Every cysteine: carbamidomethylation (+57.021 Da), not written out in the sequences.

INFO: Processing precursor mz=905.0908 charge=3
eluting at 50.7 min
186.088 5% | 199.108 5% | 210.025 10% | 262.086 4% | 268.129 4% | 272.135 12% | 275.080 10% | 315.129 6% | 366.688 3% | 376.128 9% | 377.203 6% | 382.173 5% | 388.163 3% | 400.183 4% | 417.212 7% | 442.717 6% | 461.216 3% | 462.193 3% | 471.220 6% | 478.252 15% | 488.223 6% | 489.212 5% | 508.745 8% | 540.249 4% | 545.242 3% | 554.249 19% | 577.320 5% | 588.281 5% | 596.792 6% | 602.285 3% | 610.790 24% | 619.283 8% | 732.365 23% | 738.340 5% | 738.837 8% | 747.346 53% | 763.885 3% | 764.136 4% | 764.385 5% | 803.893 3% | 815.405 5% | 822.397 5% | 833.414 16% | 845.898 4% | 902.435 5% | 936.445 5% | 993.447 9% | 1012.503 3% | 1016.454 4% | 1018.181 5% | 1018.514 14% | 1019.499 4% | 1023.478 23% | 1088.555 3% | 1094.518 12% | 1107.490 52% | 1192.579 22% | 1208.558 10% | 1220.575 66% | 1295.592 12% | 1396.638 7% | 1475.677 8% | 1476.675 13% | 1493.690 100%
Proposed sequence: RN[Deamidated]AEFLTCNIPTSNASNNMVTTEK (prob. 98%)
Modified residues: deamidation on N2 | Formula: C111H181N33O42S2 | Monoisotopic mass: 2712.2483 Da | Intensity explained: 85% | Bonds covered: 17 of 23 | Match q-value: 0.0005 | Organism: Homo sapiens | Measured neutral mass: 2712.251 Da
Peak identities: 186.088 (int NA) | 199.108 (int PT) | 262.086 (int TC) | 272.135 (b2) | 275.080 (int CN) | 366.688 (b6++) | 376.128 (int TCN) | 377.203 (y3) | 388.163 (int CNI) | 400.183 (int PTSN) | 417.212 (b7++) | 471.220 (int PTSNA) | 478.252 (y4) | 488.223 (b8-H2O++) | 489.212 (int LTCN) | 545.242 (b9-H2O++) | 554.249 (b9++) | 577.320 (y5) | 610.790 (b10++) | 619.283 (b5) | 732.365 (b6) | 738.340 (y14-H2O++) | 738.837 (y14-NH3++) | 747.346 (y14++) | 803.893 (y15++) | 815.405 (b7-H2O) | 822.397 (y7) | 833.414 (b7) | 845.898 (b15++) | 936.445 (y8) | 993.447 (b8) | 1023.478 (y9) | 1094.518 (y10) | 1107.490 (b9) | 1192.579 (a10) | 1208.558 (y11) | 1220.575 (b10) | 1295.592 (y12) | 1396.638 (y13) | 1475.677 (y14-H2O) | 1476.675 (y14-NH3) | 1493.690 (y14)

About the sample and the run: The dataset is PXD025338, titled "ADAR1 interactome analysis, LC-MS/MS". Sample organism: Homo sapiens. enzyme=trypsin. For these measurements the instrument was Q Exactive and fragmentation was done by HCD.